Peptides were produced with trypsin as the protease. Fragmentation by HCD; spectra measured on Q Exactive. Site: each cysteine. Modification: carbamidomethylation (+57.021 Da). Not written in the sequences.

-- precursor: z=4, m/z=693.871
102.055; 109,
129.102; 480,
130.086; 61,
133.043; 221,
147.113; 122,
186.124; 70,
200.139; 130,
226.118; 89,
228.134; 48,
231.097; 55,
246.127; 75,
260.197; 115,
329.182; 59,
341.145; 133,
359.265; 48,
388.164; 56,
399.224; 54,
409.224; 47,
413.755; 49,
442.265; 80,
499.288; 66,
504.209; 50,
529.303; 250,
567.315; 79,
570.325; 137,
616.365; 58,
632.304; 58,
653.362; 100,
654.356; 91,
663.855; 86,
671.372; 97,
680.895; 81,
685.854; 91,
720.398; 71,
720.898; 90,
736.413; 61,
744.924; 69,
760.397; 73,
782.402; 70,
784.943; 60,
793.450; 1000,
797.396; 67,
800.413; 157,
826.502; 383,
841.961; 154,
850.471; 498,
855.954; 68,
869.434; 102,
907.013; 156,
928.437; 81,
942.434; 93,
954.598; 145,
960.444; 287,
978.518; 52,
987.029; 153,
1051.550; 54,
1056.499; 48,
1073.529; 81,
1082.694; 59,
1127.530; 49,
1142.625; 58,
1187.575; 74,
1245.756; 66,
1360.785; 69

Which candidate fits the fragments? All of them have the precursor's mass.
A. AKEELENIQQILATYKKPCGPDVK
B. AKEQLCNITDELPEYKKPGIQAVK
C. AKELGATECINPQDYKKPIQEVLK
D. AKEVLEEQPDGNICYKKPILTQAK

Best fit: C
Matching b and y ions: 3 for A, 4 for B, 29 for C and 4 for D.

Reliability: 0.99
Ions assigned: 102.055 -> immonium E, 129.102 -> y1-18, 130.086 -> y1-17, 133.043 -> immonium C(cam), 147.113 -> y1, 200.139 -> b2, 226.118 -> PQ internal, 228.134 -> IN internal, 231.097 -> TE internal, 260.197 -> y2, 329.182 -> b3, 341.145 -> PQD internal, 359.265 -> y3, 388.164 -> CIN internal, 413.755 -> y7^2+, 442.265 -> b4, 499.288 -> b5, 504.209 -> TECI internal, 529.303 -> y13^3+, 567.315 -> y14^3+, 570.325 -> b6, 616.365 -> y5, 632.304 -> PQDYK internal, 653.362 -> b7-18, 671.372 -> b7, 680.895 -> y11^2+, 736.413 -> y12-17^2+, 744.924 -> y12^2+, 760.397 -> PQDYKK internal, 782.402 -> b8-18, 784.943 -> y13-17^2+, 793.450 -> y13^2+, 800.413 -> b8, 826.502 -> y7, 841.961 -> y14-17^2+, 850.471 -> y14^2+, 907.013 -> y15^2+, 942.434 -> b9-18, 954.598 -> y8, 960.444 -> b9, 978.518 -> y16-17^2+, 987.029 -> y16^2+, 1051.550 -> y17^2+, 1056.499 -> b10-17, 1073.529 -> b10, 1082.694 -> y9, 1187.575 -> b11, 1245.756 -> y10, 1360.785 -> y11